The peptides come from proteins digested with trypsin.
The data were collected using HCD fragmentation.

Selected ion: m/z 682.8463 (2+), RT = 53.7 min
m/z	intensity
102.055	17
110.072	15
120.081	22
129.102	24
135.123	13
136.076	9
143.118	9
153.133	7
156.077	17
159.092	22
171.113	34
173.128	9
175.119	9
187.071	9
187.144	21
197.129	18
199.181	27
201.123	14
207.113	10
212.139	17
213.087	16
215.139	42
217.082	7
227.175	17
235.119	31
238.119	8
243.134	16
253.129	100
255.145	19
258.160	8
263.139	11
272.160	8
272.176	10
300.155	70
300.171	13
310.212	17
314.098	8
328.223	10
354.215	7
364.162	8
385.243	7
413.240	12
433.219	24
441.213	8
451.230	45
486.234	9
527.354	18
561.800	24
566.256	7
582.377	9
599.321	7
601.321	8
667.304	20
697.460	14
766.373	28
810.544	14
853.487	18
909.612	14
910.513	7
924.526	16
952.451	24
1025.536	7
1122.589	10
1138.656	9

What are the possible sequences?
#1 LGELWVTDPTPH	0.99

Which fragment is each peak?
156.077 = y(1) | 253.129 = y(2) | 451.230 = y(4) | 566.256 = y(5) | 667.304 = y(6) | 766.373 = y(7) | 952.451 = y(8) | 171.113 = b(2) | 300.155 = b(3) | 413.240 = b(4) | 599.321 = b(5) | 235.119 = y(2)-H2O | 433.219 = y(4)-H2O | 143.118 = a(2) | 272.160 = a(3) | 385.243 = a(4) | 486.234 = internal-GELW | 102.055 = imm(E) | 110.072 = imm(H) | 159.092 = imm(W)

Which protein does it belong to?
Tenascin XB (Tnxb, A0A5F8MPH8), residues 1390 to 1401 (other genes whose proteins hold it: 1).